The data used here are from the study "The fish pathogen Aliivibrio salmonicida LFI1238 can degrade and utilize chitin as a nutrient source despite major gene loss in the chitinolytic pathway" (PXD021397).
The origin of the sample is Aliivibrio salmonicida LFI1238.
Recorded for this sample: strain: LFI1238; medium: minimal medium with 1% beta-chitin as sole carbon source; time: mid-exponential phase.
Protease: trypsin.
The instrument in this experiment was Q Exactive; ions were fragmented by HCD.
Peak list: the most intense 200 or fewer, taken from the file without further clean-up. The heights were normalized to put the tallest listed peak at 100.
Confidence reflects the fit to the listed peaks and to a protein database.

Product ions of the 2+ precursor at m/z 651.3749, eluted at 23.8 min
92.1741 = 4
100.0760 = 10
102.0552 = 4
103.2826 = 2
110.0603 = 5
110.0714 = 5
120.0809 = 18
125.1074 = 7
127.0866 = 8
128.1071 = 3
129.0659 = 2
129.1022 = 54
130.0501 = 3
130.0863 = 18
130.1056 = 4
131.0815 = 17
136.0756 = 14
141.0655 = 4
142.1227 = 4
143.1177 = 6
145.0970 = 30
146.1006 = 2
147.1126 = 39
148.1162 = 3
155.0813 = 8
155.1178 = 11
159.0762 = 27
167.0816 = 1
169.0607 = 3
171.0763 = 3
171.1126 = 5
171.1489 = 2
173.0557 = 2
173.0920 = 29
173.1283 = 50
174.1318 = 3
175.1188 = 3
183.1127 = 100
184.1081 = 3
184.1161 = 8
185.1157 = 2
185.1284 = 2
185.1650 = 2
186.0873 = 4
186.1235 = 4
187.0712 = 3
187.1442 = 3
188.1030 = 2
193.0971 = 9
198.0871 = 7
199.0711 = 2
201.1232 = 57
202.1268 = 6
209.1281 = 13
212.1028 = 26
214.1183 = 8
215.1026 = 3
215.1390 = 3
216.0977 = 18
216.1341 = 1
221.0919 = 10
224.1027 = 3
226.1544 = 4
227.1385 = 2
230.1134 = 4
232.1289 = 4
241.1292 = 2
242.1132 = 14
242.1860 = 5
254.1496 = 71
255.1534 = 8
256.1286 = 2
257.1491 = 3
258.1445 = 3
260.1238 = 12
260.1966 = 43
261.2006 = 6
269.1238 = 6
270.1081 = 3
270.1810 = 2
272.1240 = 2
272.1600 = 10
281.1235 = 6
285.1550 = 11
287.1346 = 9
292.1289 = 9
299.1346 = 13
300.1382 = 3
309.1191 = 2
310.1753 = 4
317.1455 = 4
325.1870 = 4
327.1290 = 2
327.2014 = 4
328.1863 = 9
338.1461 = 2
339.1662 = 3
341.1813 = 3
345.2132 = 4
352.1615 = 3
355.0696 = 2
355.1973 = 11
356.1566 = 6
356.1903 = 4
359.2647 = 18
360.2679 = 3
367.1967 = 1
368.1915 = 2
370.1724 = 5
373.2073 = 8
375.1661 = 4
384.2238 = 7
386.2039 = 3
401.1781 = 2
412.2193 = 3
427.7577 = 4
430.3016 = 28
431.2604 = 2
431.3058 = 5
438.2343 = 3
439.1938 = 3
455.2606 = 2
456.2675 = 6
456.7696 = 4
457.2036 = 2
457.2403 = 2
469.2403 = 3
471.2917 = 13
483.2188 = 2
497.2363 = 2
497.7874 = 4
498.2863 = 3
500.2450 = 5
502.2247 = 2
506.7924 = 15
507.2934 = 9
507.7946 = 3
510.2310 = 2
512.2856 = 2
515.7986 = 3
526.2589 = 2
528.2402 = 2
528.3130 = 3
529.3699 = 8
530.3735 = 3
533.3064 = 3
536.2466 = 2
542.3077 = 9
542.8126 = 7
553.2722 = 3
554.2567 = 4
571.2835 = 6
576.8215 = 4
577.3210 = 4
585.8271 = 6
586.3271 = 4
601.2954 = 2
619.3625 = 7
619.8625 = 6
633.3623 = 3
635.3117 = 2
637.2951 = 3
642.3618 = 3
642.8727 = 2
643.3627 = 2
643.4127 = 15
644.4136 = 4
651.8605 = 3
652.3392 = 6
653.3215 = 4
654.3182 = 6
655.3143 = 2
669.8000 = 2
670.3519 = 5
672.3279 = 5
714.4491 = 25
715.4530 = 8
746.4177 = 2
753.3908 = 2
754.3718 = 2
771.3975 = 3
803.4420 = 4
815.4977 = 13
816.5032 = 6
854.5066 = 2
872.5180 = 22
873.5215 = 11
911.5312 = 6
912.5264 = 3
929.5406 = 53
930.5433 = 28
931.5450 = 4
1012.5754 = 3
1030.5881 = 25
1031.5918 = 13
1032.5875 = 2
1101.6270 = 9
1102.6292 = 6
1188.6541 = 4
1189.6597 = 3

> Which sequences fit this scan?
LSATGGTANVAVLK (confidence 0.99)

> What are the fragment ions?
b2-H2O 183.1127
b3-H2O 254.1496
b2 201.1232
y1-H2O 129.1022
y10 929.5406
a2 173.1283
y2 260.1966
y1 147.1126
int(AT-CO) 145.0970
int(AT) 173.0920
y10 13C 930.5433
y4 430.3016
int(SA) 159.0762
int(ATG-H2O) 212.1028
y7 714.4491
y11 1030.5881
y9 872.5180
y1-NH3 130.0863
int(TGG) 216.0977
y3 359.2647
int(SA-CO) 131.0815
y6 643.4127
y11-H2O(2+) 506.7924
int(SAT-H2O) 242.1132
y11 13C 1031.5918
y8 815.4977
int(SAT) 260.1238
b4-H2O 355.1973
int(ANV) 285.1550
y9 13C 873.5215
b3 272.1600
y12-H2O(2+) 542.3077
y11-H2O(2+) 13C 507.2934
y12 1101.6270
int(TAN) 287.1346
y7 13C 715.4530
b4 373.2073
y5 529.3699
b2-H2O 13C 184.1161
int(NV) 214.1183
int(AT-H2O) 155.0813
b3-H2O 13C 255.1534
int(TGG-H2O) 198.0871
y12-H2O(2+) 13C 542.8126
int(NVAV) 384.2238
y8 13C 816.5032
y13-H2O(2+) 585.8271
y2 13C 261.2006
int(TAN-H2O) 269.1238
y10-H2O 911.5312
b2 13C 202.1268
int(VA-CO) 143.1177
y10-H2O(2+) 456.2675
y12 13C 1102.6292
y2-H2O 242.1860
int(VA) 171.1126
y4 13C 431.3058
y10 13C2 931.5450
y13 1188.6541
y6 13C 644.4136
int(ANVA) 356.1903
y9-H2O(2+) 427.7577
int(SA-H2O) 141.0655
y13-H2O(2+) 13C 586.3271
y1-H2O 13C 130.1056
int(AN) 186.0873
y10-H2O(2+) 13C 456.7696
int(SATG) 317.1455
int(NV-CO) 186.1235
int(ATG) 230.1134
a4 345.2132
y11-H2O 1012.5754
y1 13C 148.1162
b5-H2O 412.2193
a2 13C 174.1318
y11(2+) 515.7986
y5 13C 530.3735
y10-H2O 13C 912.5264
y3 13C 360.2679
y11-H2O(2+) 13C2 507.7946
b6-H2O 469.2403
int(TANV) 386.2039
y13 13C 1189.6597
y11 13C2 1032.5875
int(VAV) 270.1810
y9-H2O 854.5066
int(AT-CO) 13C 146.1006

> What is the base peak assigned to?
That peak, m/z 183.1127, is b2-H2O: the first 2 residues (LS), charge 1+ after loss of water.